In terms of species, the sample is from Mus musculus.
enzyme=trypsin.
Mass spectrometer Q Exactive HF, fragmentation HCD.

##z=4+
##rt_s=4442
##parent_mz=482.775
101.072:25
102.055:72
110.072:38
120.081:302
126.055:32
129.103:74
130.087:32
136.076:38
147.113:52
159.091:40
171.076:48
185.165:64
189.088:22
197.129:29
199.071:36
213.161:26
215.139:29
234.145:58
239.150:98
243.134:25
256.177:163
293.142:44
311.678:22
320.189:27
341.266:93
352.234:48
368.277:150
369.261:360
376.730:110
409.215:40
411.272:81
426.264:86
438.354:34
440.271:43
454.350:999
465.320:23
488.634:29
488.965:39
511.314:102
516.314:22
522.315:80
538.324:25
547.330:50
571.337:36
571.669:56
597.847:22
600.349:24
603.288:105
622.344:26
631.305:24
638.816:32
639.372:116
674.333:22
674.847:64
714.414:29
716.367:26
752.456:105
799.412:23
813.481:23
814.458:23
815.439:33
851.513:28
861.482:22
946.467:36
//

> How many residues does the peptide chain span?
Its length is 16 residues.

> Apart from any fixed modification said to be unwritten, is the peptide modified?
No modifications to list.

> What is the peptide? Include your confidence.
1) ESFTRLTELVLQAHRK (confidence 99%)

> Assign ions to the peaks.
101.072,Q immonium
102.055,a1
110.072,H immonium
120.081,F immonium
129.103,y1-H2O
130.087,y1-NH3
147.113,y1
189.088,a2
199.071,b2-H2O
311.678,y5-NH3 2+
320.189,y5 2+
376.730,y6 2+
409.215,b7-H2O 2+
426.264,y7 2+
440.271,y3
488.634,y12 3+
488.965,y12 3+ isotope
511.314,y4
522.315,y13 3+
538.324,y9-H2O 2+
547.330,y9 2+
571.337,y14 3+
571.669,y14 3+ isotope
597.847,y10 2+
600.349,y15 3+
603.288,b5-H2O
622.344,y5-NH3
639.372,y5
716.367,b6-H2O
752.456,y6
851.513,y7
946.467,b8-H2O

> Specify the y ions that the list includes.
y1, y3, y4, y5, y6, y7, y9, y10, y12, y13, y14 and y15.

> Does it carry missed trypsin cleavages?
2, C-terminal to R5 and R15.

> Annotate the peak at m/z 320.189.
The m/z 320.189 peak is y5 2+, meaning the last 5 residues (QAHRK), charge 2+.